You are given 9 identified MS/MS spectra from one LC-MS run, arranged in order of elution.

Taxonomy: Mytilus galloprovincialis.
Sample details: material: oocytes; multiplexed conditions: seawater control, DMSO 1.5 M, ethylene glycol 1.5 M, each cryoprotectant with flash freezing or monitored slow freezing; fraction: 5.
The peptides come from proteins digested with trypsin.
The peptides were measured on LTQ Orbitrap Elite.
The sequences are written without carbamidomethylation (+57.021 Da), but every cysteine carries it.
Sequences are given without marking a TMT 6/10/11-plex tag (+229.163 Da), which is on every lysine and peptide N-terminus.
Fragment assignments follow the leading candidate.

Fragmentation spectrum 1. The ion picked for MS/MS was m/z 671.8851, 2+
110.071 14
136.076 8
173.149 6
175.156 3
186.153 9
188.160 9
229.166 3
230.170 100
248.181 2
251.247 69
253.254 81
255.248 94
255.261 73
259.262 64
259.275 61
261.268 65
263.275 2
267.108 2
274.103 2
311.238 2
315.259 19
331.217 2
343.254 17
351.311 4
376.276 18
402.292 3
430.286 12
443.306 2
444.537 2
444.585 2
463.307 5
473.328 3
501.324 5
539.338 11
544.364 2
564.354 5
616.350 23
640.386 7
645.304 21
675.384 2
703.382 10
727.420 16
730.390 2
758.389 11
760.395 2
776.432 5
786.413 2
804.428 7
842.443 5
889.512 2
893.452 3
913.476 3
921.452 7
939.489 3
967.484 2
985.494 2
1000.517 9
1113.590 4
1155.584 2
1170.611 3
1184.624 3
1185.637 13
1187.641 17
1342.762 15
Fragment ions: 376.28 -> y1 +K, 539.34 -> y2 +Y, 640.39 -> y3 +T, 727.42 -> y4 +S, 842.44 -> y5 +D, 913.48 -> y6 +A, 1000.52 -> y7 +S, 343.25 -> b1 +L, 430.29 -> b2 +S, 501.32 -> b3 +A, 616.35 -> b4 +D, 703.38 -> b5 +S, 804.43 -> b6 +T, 967.48 -> b7 +Y, 786.41 -> b6-H2O, 315.26 -> a1, 402.29 -> a2, 473.33 -> a3, 675.38 -> a5, 776.43 -> a6, 1342.76 -> p, 136.08 -> immonium Y, 230.17 -> cleaved tag
Interpretation: LSADSTYK
Probability: 99%

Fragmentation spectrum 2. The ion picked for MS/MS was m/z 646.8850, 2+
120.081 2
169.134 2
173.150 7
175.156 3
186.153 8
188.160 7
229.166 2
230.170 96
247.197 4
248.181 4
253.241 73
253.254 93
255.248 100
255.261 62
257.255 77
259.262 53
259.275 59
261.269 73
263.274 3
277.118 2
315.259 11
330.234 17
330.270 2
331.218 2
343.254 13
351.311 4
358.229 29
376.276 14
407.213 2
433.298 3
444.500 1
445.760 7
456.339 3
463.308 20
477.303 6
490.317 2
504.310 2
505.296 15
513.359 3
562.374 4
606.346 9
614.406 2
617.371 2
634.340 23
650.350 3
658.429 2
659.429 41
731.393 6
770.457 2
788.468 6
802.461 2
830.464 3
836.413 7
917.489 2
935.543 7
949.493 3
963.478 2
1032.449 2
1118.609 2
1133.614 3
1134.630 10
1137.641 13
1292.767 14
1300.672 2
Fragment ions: 376.28 -> y1 +K, 463.31 -> y2 +S, 562.37 -> y3 +V, 659.43 -> y4 +P, 788.47 -> y5 +E, 935.54 -> y6 +F, 358.23 -> b1 +Q, 505.30 -> b2 +F, 634.34 -> b3 +E, 731.39 -> b4 +P, 830.46 -> b5 +V, 917.49 -> b6 +S, 770.46 -> y5-H2O, 330.23 -> a1, 477.30 -> a2, 606.35 -> a3, 802.46 -> a5, 1292.77 -> p, 120.08 -> immonium F, 230.17 -> cleaved tag
Interpretation: QFEPVSK
Probability: 99%

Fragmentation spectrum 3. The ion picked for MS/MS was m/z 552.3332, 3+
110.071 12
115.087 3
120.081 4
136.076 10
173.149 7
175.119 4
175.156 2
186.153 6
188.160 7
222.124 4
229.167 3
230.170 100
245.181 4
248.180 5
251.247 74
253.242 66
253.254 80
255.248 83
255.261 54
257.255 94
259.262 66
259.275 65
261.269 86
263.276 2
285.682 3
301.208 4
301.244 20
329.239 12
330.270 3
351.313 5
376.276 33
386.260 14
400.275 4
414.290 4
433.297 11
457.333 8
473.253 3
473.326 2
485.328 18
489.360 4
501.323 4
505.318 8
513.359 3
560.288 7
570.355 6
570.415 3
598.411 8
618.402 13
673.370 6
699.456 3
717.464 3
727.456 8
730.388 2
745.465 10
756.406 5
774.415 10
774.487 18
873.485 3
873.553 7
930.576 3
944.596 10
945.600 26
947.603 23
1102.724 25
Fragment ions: 376.28 -> y1 +K, 433.30 -> y2 +G, 570.36 -> y3 +H, 285.68 -> y3++, 473.25 -> b2 +DQ, 560.29 -> b3 +S, 673.37 -> b4 +L, 774.42 -> b5 +T, 873.49 -> b6 +V, 756.41 -> b5-H2O, 110.07 -> immonium H, 230.17 -> cleaved tag
Interpretation: DQSLTVVIHGK
Probability: 90%

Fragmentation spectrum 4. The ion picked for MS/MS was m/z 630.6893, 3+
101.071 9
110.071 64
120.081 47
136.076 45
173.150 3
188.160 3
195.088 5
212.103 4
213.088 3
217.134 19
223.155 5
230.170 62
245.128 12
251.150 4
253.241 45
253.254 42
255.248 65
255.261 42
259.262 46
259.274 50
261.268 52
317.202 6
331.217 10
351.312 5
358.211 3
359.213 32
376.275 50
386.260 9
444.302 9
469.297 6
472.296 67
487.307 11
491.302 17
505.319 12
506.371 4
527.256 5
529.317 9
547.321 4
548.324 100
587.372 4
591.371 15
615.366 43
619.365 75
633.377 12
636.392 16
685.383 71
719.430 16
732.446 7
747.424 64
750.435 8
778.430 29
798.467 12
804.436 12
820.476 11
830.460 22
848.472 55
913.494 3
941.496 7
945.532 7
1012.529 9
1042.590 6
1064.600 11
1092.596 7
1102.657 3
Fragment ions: 376.28 -> y1 +K, 491.30 -> y2 +D, 548.32 -> y3 +G, 685.38 -> y4 +H, 798.47 -> y5 +L, 1042.59 -> y7 +PF, 359.21 -> b1 +E, 472.30 -> b2 +L, 619.37 -> b3 +F, 747.42 -> b4 +Q, 848.47 -> b5 +T, 945.53 -> b6 +P, 1092.60 -> b7 +F, 830.46 -> b5-H2O, 331.22 -> a1, 444.30 -> a2, 591.37 -> a3, 719.43 -> a4, 820.48 -> a5, 1064.60 -> a7, 195.09 -> internal HG, 217.13 -> internal PF-CO, 223.16 -> internal LH-CO, 245.13 -> internal PF, 251.15 -> internal LH, 358.21 -> internal PFL, 101.07 -> immonium Q, 110.07 -> immonium H, 120.08 -> immonium F, 230.17 -> cleaved tag
Interpretation: ELFQTPFLHGDK
Probability: 99%

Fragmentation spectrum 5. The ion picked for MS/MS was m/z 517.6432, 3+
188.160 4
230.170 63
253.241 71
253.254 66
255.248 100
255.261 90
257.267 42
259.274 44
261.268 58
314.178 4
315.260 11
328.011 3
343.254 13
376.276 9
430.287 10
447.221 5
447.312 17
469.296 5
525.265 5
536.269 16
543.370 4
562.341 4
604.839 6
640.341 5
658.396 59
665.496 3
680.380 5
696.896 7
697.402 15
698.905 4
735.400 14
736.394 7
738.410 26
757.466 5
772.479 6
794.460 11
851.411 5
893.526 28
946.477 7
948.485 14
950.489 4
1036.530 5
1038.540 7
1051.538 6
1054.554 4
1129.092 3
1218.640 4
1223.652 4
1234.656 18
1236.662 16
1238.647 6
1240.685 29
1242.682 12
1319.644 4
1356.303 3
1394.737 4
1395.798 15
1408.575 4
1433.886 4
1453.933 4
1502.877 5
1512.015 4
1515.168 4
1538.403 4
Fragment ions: 376.28 -> y1 +K, 447.31 -> y2 +A, 794.46 -> y5 +YSP, 893.53 -> y6 +V, 430.29 -> b2 +SL, 543.37 -> b3 +L, 658.40 -> b4 +D, 757.47 -> b5 +V, 230.17 -> cleaved tag
Interpretation: SLLDVYSPAK
Probability: 85%
Could also be: LSLDVYSPAK, 5%
The peaks leave doubt about the order of one residue pair.

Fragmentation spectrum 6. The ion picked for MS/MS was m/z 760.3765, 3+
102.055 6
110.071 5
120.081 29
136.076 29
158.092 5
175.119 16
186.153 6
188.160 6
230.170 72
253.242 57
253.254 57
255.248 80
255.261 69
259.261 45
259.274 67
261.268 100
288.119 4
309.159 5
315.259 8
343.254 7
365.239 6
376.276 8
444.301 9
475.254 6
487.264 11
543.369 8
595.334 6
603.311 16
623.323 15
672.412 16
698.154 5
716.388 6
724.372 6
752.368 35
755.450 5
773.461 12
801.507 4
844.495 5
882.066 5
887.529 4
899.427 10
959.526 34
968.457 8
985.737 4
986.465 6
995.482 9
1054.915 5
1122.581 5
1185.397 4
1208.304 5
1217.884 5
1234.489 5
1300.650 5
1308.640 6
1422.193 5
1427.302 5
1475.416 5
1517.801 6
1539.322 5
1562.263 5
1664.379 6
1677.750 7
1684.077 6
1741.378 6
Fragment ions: 175.12 -> y1 +R, 995.48 -> y8, 623.32 -> b3 +YTE, 752.37 -> b4 +E, 899.43 -> b5 +F, 986.47 -> b6 +S, 158.09 -> y1-NH3, 487.26 -> y4-H2O, 968.46 -> b6-H2O, 365.24 -> a1, 595.33 -> a3, 724.37 -> a4, 102.06 -> immonium E, 120.08 -> immonium F, 136.08 -> immonium Y, 230.17 -> cleaved tag
Interpretation: YTEEFSNALTNFQTTQR
Probability: 90%

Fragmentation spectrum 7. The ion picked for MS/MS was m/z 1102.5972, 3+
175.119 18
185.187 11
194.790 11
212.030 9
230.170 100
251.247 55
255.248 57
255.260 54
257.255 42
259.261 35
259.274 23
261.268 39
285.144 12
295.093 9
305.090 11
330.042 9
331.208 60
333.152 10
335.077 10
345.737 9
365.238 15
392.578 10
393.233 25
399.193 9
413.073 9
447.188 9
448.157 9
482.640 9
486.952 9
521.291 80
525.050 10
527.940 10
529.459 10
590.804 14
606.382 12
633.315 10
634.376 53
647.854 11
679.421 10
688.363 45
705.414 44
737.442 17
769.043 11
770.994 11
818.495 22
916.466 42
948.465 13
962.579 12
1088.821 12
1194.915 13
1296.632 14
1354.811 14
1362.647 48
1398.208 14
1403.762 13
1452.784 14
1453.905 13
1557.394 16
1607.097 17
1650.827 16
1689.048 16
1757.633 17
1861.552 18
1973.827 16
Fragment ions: 175.12 -> y1 +R, 331.21 -> y3 +GV, 688.36 -> y6 +LED, 916.47 -> y8 +ID, 1362.65 -> y12, 393.23 -> b1 +Y, 521.29 -> b2 +Q, 634.38 -> b3 +I, 705.41 -> b4 +A, 818.50 -> b5 +L, 365.24 -> a1, 606.38 -> a3, 447.19 -> internal PFSD, 230.17 -> cleaved tag
Interpretation: YQIALGTTPGGGQIKPFSDIDLEDGVR
Probability: 90%

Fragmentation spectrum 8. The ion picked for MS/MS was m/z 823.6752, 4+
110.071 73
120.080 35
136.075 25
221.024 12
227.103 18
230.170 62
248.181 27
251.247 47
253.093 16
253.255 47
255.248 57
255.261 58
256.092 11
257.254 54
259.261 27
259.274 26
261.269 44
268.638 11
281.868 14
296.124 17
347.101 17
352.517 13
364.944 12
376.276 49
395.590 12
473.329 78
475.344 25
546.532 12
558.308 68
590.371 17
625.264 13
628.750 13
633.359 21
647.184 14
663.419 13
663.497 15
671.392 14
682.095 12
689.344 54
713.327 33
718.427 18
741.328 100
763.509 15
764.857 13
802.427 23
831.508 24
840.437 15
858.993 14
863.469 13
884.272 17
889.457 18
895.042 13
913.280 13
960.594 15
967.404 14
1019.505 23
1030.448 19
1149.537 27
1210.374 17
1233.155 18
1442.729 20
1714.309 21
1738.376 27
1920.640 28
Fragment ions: 376.28 -> y1 +K, 475.34 -> y2 +V, 590.37 -> y3 +D, 718.43 -> y4 +Q, 831.51 -> y5 +L, 558.31 -> b3 +NVD, 689.34 -> b4 +M, 802.43 -> b5 +L, 889.46 -> b6 +S, 1149.54 -> b8 +EM, 110.07 -> immonium H, 230.17 -> cleaved tag
Interpretation: NVDMLSEMIQDHDEPILNHLQDVK
Probability: 90%

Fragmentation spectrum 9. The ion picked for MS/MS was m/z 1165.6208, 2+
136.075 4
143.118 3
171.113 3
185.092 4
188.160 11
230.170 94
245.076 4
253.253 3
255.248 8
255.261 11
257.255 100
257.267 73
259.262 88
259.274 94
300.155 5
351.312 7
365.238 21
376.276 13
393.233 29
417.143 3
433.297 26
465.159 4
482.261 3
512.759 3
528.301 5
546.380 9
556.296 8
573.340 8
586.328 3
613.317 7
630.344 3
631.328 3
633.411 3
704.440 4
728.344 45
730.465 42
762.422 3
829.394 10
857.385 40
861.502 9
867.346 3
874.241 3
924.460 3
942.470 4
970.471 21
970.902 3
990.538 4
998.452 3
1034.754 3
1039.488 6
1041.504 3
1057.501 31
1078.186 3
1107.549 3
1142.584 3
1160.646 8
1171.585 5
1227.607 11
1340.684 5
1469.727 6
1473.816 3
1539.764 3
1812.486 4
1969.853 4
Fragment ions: 376.28 -> y1 +K, 433.30 -> y2 +G, 546.38 -> y3 +L, 633.41 -> y4 +S, 730.47 -> y5 +P, 861.50 -> y6 +M, 990.54 -> y7 +E, 1160.65 -> y9 +GL, 393.23 -> b1 +Y, 556.30 -> b2 +Y, 613.32 -> b3 +G, 728.34 -> b4 +D, 857.39 -> b5 +E, 970.47 -> b6 +L, 1057.50 -> b7 +S, 1227.61 -> b9 +LG, 1340.68 -> b10 +L, 1469.73 -> b11 +E, 1039.49 -> b7-H2O, 365.24 -> a1, 528.30 -> a2, 829.39 -> a5, 942.47 -> a6, 300.16 -> internal GLE, 465.16 -> internal YGDE, 136.08 -> immonium Y, 230.17 -> cleaved tag
Interpretation: YYGDELSLGLEMPSLGK
Probability: 99%